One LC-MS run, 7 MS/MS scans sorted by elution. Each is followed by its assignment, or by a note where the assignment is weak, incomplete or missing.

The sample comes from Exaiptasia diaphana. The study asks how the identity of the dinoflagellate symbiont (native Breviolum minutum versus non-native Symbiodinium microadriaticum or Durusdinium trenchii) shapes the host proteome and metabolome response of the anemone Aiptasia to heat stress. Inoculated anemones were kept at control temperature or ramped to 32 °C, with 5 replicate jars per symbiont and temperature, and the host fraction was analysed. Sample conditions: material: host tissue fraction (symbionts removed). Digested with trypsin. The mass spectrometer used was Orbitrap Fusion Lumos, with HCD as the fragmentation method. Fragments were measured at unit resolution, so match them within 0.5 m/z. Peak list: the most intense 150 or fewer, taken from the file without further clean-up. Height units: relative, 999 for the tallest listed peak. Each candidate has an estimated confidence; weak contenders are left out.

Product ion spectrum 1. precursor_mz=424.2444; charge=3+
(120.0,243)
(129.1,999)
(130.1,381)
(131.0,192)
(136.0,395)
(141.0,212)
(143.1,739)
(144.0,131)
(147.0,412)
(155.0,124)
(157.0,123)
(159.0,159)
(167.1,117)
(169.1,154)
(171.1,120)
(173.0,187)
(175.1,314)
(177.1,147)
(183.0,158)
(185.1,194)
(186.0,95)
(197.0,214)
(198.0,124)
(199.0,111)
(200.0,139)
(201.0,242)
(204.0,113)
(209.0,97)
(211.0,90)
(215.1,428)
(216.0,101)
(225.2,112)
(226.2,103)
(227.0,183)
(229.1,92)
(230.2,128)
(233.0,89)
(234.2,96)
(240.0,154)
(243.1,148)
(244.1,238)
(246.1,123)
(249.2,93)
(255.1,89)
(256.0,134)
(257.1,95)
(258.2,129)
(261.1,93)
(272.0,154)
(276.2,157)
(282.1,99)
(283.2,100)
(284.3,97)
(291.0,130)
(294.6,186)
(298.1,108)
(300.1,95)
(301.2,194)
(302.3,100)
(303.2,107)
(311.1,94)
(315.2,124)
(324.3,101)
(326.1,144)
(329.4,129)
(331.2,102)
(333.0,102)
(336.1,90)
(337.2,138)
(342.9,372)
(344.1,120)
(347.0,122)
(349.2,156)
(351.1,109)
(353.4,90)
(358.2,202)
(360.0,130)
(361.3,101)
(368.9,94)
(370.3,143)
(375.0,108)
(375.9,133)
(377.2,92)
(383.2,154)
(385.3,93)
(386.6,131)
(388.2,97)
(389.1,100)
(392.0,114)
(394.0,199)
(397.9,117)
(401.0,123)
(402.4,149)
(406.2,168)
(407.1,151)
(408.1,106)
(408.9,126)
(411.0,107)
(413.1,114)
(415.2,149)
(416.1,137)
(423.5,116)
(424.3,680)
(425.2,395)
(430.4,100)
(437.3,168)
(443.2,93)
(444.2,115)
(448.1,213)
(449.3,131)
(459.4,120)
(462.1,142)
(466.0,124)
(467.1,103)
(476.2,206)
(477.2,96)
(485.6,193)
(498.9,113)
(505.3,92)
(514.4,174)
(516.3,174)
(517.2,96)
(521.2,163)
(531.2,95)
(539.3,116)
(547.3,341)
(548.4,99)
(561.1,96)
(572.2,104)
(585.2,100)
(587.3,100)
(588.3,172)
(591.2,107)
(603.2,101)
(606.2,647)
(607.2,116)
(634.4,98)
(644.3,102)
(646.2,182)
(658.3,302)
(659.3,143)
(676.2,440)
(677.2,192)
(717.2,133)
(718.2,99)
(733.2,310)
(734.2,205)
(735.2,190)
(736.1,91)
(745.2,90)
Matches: no confident match

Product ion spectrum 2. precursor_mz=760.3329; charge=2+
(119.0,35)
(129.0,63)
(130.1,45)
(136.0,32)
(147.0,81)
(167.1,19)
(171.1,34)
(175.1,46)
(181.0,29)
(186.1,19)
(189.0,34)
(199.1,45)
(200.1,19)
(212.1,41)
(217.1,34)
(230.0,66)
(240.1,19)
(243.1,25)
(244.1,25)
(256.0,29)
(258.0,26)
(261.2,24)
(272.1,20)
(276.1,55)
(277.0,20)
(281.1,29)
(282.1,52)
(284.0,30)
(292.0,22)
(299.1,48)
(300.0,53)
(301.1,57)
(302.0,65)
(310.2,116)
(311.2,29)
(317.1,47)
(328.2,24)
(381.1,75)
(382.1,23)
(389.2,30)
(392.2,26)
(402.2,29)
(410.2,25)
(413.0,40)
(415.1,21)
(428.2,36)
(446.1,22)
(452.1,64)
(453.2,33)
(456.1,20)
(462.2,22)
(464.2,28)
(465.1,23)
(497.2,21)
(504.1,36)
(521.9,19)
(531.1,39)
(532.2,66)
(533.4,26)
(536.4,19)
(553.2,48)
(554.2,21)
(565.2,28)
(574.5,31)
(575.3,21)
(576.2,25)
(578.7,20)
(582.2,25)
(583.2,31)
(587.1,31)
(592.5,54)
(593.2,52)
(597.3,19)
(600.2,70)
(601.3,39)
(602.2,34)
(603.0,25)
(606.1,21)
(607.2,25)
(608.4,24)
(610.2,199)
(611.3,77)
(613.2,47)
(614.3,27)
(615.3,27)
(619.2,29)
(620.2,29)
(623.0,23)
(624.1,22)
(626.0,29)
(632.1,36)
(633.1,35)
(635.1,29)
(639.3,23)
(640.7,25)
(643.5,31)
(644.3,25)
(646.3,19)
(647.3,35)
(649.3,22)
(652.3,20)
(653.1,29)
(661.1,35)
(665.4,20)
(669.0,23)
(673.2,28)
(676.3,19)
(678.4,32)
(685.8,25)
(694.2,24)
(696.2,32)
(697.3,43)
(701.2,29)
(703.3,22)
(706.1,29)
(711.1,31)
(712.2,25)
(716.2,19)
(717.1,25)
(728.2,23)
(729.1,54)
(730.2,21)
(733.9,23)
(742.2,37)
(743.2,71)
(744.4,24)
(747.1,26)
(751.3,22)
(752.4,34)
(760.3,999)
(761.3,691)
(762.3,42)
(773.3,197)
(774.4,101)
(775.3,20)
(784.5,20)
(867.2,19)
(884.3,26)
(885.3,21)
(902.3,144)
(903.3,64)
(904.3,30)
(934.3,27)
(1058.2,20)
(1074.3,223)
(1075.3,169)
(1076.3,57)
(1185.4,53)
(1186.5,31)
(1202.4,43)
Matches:
1) ESTQD(cam)EYGTAAYK, moderate
Annotated peaks:
y1	147.0
y2	310.2
y3	381.1
y4	452.1
y5	553.2
y6	610.2
y7	773.3
y8	902.3
y9	1074.3
y10	1202.4
b2	217.1
b4	446.1
b6	747.1
y1-H2O	129.0
y2-H2O	292.0
b3-H2O	300.0
b4-H2O	428.2
b5-H2O	600.2
a2	189.0
prec-H2O++	751.3
imm(Y)	136.0
y3 13C	382.1
y5 13C	554.2
y6 13C	611.3
y7 13C	774.4
y8 13C	903.3
y9 13C	1075.3

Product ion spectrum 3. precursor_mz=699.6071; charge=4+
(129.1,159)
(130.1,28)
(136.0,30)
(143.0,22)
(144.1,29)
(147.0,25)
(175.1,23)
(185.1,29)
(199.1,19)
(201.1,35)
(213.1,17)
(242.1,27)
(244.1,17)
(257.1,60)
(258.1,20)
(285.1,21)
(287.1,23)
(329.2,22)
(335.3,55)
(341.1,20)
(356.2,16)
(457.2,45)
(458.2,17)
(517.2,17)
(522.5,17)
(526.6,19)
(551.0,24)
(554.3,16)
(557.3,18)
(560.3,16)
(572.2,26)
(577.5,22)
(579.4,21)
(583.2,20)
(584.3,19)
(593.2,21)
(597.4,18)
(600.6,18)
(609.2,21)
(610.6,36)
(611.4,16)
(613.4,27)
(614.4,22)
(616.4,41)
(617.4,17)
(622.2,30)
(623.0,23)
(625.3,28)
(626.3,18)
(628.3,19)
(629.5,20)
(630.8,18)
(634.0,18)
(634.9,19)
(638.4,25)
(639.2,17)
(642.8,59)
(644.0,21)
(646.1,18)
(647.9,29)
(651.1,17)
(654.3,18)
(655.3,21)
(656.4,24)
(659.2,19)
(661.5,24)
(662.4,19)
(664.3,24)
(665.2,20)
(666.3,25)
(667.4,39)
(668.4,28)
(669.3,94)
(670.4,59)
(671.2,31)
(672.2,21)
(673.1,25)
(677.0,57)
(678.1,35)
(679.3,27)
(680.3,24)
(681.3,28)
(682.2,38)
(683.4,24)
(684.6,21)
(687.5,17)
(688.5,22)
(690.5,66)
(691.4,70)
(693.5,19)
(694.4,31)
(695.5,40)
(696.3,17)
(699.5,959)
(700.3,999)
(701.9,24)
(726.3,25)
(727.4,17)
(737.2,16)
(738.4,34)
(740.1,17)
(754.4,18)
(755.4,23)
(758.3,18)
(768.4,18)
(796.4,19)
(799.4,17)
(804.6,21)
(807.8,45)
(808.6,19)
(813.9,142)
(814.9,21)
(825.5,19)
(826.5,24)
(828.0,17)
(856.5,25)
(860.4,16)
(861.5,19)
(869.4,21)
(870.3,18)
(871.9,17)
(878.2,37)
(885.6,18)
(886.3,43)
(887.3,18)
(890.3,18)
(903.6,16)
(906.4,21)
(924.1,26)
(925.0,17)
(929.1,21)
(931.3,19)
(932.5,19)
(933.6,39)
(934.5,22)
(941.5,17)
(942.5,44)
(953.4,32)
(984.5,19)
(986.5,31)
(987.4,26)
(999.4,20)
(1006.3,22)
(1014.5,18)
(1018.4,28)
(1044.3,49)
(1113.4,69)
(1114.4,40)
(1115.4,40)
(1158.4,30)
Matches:
1) DIKPEIKDNGDGTH(cam)TVSYVPDKPGR, very low
2) DIKPEIKD(cam)NGDGTHTVSYVPDKPGR, very low
3) DIKPEIKDNGD(cam)GTHTVSYVPDKPGR, very low
The fragments leave the site open.
Annotated peaks under the best match:
y1	175.1
y4	457.2
y5	572.2
y6	669.3
y6++	335.3
y7	768.4
y9	1018.4
y16++	871.9
y17++	929.1
y18++	986.5
y22+++	813.9
b5	583.2
b18++	1014.5
b18+++	677.0
a2	201.1
imm(Y)	136.0
y4 13C	458.2

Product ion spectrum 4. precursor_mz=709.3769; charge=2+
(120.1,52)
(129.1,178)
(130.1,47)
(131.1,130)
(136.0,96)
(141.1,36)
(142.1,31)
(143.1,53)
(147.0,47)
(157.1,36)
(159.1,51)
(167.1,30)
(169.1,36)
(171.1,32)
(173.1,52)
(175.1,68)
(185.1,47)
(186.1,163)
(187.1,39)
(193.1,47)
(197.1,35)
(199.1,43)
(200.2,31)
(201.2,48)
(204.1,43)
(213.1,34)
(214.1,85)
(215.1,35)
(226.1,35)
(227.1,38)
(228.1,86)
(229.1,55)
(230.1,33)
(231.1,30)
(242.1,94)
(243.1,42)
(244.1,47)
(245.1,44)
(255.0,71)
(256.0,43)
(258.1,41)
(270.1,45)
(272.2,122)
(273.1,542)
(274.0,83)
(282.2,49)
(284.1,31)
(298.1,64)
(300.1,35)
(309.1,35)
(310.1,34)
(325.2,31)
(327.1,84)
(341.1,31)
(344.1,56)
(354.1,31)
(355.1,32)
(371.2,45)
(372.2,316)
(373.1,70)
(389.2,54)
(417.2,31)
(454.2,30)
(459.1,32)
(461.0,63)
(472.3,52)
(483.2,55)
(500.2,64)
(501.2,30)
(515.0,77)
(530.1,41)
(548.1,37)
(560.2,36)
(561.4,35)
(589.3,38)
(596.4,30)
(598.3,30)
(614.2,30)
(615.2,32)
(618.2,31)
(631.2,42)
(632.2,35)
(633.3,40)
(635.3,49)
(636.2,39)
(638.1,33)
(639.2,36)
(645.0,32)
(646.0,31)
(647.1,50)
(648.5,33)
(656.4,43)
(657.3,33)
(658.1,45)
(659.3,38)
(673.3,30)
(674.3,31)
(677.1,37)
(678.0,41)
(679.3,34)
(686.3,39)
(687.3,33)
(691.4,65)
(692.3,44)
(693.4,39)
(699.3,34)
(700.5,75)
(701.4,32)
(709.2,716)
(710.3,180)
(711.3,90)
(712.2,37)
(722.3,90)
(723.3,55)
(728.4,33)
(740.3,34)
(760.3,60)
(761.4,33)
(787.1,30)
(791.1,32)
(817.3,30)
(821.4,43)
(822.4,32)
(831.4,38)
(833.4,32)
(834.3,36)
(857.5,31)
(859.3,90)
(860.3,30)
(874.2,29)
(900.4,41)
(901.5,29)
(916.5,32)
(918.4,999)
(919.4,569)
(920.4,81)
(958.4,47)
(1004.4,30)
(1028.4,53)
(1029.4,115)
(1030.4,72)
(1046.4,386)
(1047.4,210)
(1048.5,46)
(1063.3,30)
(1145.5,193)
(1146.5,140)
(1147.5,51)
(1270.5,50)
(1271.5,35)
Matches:
1) (cam)-TNVQPVSYTVPR, moderate
Annotated peaks:
y1	175.1
y2	272.2
y3	371.2
y5	635.3
y6	722.3
y7	821.4
y8	918.4
y9	1046.4
y10	1145.5
b1	159.1
b2	273.1
b3	372.2
b4	500.2
y4-H2O	454.2
y5-NH3	618.2
y8-H2O	900.4
b3-NH3	355.1
b4-NH3	483.2
b6-NH3	679.3
b9-H2O	1029.4
a1	131.1
a3	344.1
imm(Y)	136.0
b3 13C	373.1
y6 13C	723.3
y8-H2O 13C	901.5
y8 13C	919.4

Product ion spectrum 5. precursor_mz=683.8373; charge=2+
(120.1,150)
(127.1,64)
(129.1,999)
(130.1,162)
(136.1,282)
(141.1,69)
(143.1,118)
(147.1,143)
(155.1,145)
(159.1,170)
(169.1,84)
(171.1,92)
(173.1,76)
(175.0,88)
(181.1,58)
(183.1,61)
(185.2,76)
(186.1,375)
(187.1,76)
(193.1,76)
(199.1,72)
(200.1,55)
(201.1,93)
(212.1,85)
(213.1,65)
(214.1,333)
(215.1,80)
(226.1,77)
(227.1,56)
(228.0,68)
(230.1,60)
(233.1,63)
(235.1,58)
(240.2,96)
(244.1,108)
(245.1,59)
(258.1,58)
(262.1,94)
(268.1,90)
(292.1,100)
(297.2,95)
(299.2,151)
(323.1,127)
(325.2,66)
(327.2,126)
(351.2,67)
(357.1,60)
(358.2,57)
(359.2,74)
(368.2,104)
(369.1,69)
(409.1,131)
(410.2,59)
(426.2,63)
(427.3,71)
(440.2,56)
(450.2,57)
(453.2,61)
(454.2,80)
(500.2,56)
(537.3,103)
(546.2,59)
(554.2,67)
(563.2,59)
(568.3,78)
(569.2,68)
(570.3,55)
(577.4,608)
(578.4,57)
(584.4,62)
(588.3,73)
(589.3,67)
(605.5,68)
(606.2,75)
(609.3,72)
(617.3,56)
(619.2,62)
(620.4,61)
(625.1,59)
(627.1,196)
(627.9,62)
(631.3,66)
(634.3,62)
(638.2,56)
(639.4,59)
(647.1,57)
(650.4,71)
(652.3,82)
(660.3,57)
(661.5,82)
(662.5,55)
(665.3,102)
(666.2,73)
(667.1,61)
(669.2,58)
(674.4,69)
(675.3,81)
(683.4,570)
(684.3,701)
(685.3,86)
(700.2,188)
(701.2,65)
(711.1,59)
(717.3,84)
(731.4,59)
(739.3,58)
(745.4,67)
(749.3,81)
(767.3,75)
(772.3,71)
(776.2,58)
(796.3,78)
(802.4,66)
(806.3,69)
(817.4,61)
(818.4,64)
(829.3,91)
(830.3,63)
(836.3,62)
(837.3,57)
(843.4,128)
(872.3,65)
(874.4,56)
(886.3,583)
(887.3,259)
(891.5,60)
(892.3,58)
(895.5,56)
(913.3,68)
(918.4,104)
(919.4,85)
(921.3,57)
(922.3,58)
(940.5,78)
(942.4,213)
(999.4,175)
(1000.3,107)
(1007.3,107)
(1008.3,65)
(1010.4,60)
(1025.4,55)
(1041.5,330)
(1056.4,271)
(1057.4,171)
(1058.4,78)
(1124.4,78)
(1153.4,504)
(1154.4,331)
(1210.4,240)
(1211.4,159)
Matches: no confident match

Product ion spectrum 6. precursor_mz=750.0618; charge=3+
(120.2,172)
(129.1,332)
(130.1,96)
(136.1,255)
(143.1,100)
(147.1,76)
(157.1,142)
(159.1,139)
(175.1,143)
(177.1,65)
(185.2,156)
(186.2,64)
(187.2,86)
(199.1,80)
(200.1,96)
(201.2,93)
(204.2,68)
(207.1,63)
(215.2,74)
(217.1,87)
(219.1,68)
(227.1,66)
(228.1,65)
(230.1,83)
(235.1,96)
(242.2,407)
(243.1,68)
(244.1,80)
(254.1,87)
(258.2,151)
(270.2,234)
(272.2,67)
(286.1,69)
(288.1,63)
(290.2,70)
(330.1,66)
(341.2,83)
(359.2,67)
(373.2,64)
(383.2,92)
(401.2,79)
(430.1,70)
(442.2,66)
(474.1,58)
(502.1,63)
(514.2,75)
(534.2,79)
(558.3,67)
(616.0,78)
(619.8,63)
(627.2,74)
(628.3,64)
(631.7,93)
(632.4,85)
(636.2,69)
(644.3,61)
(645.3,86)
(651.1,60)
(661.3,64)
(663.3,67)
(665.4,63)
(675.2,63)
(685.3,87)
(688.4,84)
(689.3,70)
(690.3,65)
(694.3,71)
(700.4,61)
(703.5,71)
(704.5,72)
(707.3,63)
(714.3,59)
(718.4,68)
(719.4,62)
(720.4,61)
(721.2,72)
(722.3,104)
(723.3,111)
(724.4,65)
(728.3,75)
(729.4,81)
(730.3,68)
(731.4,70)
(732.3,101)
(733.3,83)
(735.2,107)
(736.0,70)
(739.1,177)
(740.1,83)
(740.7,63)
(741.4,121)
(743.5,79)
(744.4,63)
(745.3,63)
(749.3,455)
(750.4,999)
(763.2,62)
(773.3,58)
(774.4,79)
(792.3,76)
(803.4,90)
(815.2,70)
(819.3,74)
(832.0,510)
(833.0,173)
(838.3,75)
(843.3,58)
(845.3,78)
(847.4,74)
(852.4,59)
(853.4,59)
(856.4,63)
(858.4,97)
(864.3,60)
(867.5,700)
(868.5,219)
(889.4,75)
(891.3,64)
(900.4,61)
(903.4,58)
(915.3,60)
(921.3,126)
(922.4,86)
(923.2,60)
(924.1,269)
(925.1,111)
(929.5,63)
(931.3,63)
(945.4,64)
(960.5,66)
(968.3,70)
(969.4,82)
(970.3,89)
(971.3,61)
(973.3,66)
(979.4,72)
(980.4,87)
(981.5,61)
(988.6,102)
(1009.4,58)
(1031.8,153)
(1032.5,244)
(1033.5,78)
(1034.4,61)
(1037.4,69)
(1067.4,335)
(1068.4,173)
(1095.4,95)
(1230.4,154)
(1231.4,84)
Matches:
1) ALSEIAGETLPYSNLEEVRR as its M+1 isotope, very high
Annotated peaks:
y1	175.1
y12++	739.1
y13++	803.4
y14++	832.0
y15++	867.5
y16++	924.1
y17++	988.6
y18++	1032.5
b2	185.2
b3	272.2
b4	401.2
b5	514.2
a3	244.1
a2 or y1-H2O	157.1
y5 or y11++	688.4
imm(Y)	136.1

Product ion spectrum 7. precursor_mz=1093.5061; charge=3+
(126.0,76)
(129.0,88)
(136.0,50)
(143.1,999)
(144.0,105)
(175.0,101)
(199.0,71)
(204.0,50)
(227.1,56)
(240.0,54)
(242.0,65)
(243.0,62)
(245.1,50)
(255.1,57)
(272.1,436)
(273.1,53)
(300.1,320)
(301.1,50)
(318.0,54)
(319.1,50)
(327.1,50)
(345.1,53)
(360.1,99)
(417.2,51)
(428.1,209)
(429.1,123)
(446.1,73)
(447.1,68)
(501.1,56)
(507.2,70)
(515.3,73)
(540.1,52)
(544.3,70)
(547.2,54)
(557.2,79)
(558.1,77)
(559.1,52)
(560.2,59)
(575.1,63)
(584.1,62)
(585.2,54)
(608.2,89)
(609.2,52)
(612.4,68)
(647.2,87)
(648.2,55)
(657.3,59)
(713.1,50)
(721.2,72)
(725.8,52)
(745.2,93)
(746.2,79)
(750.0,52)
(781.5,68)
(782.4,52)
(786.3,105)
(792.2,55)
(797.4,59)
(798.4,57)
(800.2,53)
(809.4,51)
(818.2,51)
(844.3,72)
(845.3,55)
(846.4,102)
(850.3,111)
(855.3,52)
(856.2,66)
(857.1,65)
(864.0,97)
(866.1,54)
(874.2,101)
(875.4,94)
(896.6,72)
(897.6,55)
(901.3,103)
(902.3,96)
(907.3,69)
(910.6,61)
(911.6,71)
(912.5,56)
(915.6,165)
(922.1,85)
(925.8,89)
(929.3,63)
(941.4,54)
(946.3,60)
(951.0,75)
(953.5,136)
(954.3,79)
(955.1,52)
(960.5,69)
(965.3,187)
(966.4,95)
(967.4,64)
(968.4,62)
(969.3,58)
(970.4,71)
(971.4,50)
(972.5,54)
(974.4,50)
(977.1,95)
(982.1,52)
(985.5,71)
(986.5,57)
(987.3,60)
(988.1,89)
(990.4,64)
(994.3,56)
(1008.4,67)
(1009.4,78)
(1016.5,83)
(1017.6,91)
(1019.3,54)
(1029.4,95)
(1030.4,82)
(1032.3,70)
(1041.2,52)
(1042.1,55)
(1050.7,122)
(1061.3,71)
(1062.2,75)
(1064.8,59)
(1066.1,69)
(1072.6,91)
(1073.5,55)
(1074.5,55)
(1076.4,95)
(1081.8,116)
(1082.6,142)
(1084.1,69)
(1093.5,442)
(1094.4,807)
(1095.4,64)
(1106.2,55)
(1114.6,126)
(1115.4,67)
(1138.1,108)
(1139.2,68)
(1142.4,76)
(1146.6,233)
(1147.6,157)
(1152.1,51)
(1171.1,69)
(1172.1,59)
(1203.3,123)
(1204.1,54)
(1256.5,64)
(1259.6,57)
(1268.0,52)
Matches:
1) (cam)-LEQSDDEIEEQNTEIQNLKDELTM(ox)GQR, low
2) LE(cam)QSDDEIEEQNTEIQNLKDELTM(ox)GQR, very low
The fragments leave the site open.
Annotated peaks under the best match:
y1	175.0
y3	360.1
y4	507.2
y5	608.2
y6	721.2
y7	850.3
y8	965.3
y16++	953.5
y17++	1017.6
y18++	1081.8
y19++	1146.6
y20++	1203.3
y23+++	922.1
b2	300.1
b3	428.1
b6	745.2
b7	874.2
b8	987.3
y9-NH3	1076.4
a1	143.1
a2	272.1
y8 13C	966.4